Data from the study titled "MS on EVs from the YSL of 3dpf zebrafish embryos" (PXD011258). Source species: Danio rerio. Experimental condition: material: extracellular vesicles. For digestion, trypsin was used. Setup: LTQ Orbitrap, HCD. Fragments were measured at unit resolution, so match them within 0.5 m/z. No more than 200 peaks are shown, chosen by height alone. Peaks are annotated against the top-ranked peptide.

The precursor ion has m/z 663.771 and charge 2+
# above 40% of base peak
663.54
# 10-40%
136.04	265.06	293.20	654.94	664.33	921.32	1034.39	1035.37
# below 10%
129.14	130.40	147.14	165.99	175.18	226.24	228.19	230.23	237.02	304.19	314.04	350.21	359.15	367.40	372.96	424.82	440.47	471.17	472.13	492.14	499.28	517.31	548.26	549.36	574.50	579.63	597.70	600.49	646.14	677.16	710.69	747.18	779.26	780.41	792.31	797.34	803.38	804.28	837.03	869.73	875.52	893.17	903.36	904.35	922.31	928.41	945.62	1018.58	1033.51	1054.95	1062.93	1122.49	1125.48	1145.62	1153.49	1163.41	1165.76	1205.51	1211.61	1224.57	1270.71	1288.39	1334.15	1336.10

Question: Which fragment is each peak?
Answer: 175.18 -> y1, 304.19 -> y2, 548.26 -> y4, 677.16 -> y5, 792.31 -> y6, 921.32 -> y7, 1034.39 -> y8, 1163.41 -> y9, 293.20 -> b2, 779.26 -> b6, 903.36 -> y7-H2O, 517.31 -> b4-H2O, 265.06 -> a2, 654.94 -> prec-H2O^2, 922.31 -> y7 13C, 1035.37 -> y8 13C

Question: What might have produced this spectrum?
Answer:
* YELEDEEDER	0.99

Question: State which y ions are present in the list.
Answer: y1, y2, y4, y5, y6, y7, y8 and y9.

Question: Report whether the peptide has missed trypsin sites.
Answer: None.

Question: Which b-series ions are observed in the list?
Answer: b2 and b6.

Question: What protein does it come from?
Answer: Phospholipid-transporting ATPase (atp8b1, E7FFK0), residues 1181 to 1190.